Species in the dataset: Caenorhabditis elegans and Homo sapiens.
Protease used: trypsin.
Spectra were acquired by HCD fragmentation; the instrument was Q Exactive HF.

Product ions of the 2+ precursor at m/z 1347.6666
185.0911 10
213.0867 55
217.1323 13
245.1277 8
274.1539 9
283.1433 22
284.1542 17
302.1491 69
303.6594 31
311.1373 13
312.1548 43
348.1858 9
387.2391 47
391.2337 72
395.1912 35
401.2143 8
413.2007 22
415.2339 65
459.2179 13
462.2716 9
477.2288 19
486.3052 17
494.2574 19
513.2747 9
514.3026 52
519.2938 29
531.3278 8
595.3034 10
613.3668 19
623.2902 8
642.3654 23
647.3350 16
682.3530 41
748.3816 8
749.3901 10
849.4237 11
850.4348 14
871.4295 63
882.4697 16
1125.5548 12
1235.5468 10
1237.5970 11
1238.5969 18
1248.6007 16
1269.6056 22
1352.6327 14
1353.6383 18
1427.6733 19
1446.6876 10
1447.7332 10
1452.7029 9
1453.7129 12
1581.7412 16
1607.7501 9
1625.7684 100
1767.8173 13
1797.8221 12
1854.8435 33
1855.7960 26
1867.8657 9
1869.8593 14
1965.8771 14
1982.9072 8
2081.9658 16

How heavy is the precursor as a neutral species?
Taking the proton mass 1.00728 off the m/z and then multiplying by 2 gives 2693.319 Da.

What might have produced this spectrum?
VVPGFIVQGGDPTGTGSGGESIYGAPFK
Est. probability: 0.99
Also possible: none

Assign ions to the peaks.
y17 (1625.7684) | y3 (391.2337) | internal PGF (302.1491) | internal PGFI (415.2339) | internal PGFIV (514.3026) | y6 (682.3530) | y20 (1854.8435) | y5 (519.2938) | y13 (1269.6056) | b6 (613.3668) | y15 (1427.6733) | y14-NH3 (1353.6383) | y8 (882.4697) | y22 (2081.9658) | y26++ (1248.6007) | y14-H2O (1352.6327) | y21-NH3 (1965.8771) | y19 (1797.8221) | y11 (1125.5548) | y4 (462.2716) | y17-H2O (1607.7501) | y21 (1982.9072) | internal VPGF (401.2143)